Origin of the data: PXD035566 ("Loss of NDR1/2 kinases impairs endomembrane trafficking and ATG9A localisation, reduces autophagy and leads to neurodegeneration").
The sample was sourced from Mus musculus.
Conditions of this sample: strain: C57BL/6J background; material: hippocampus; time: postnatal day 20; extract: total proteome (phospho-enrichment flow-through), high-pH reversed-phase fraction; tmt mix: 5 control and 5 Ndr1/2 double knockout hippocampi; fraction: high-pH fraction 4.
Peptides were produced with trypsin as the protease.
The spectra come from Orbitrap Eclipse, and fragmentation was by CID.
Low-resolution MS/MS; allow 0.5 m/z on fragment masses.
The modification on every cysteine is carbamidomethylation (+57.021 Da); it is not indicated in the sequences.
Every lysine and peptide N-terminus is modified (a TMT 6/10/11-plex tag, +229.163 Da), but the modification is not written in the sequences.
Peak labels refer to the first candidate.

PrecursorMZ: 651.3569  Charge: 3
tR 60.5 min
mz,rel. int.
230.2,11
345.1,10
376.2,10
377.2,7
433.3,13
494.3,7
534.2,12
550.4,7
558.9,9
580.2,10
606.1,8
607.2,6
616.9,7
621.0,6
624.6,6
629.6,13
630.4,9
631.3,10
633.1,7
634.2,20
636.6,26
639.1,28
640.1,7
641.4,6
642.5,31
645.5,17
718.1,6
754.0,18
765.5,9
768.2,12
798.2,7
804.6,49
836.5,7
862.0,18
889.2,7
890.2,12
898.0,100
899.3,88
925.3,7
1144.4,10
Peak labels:
376.2: y1 +K
433.3: y2 +G
580.2: y3 +F
765.5: y6 +GGA
836.5: y7 +A
754.0: y14++
804.6: y15++ +T
345.1: b1 +D
631.3: b5
494.3: b8++ +SIR
558.9: b9++ +E
642.5: b12-H2O++
645.5: prec-H2O+++
Peptide: DTGAGSIREAGGAFGK, probability 99%
Modified residues: only the fixed ones
Elemental formula: C78[13C]8H140N22[15N]2O27
Monoisotopic mass: 1951.0529 Da
Mass error: -2.1 ppm
Backbone bonds with an ion: 9 of 15
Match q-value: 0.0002
Species: Mus musculus
Order taken from the database: G3-G5, S6-R8, G11-A13